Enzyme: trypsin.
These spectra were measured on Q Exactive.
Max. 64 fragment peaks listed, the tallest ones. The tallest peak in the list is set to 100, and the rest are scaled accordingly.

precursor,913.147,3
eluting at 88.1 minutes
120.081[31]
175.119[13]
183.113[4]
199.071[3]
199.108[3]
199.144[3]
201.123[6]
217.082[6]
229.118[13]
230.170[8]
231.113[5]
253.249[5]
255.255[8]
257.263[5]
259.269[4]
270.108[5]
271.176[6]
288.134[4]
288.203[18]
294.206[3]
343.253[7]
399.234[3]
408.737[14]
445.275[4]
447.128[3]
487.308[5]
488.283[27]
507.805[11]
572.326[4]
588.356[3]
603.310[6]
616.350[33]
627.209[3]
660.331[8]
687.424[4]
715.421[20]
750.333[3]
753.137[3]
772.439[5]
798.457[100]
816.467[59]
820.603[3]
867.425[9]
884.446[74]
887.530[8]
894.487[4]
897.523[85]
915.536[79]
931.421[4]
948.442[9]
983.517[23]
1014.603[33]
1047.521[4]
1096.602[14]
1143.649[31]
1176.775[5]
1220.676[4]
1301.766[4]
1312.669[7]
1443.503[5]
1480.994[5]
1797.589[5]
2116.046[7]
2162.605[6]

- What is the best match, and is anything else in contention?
  1) (+229.16)-IGSEVTVVEFASEIVPTM(+15.99)DAEIR, probability 99%

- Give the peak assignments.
  175.12 → y1
288.20 → y2
488.28 → y4
603.31 → y5
948.44 → y8
1047.52 → y9
343.25 → b1
487.31 → b3
616.35 → b4
715.42 → b5
816.47 → b6
915.54 → b7
1014.60 → b8
1143.65 → b9
271.18 → y2-NH3
399.23 → y3-H2O
884.45 → y8-CH4SO
931.42 → y8-NH3
983.52 → y9-CH4SO
1096.60 → y10-CH4SO
1312.67 → y12-CH4SO
798.46 → b6-H2O
897.52 → b7-H2O
588.36 → a4
687.42 → a5
183.11 → VT-H2O internal
199.07 → SE-H2O internal
199.11 → PT internal
199.14 → VV internal
201.12 → VT internal
217.08 → SE internal
229.12 → EV internal
120.08 → imm F
230.17 → intact tag

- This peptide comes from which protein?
  Dihydrolipoyl dehydrogenase, mitochondrial (LPD, P31023, Pisum sativum), residues 230 to 252.

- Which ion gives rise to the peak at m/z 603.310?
  m/z 603.310 is assigned as y5, that is, the last 5 residues (DAEIR), charge 1+.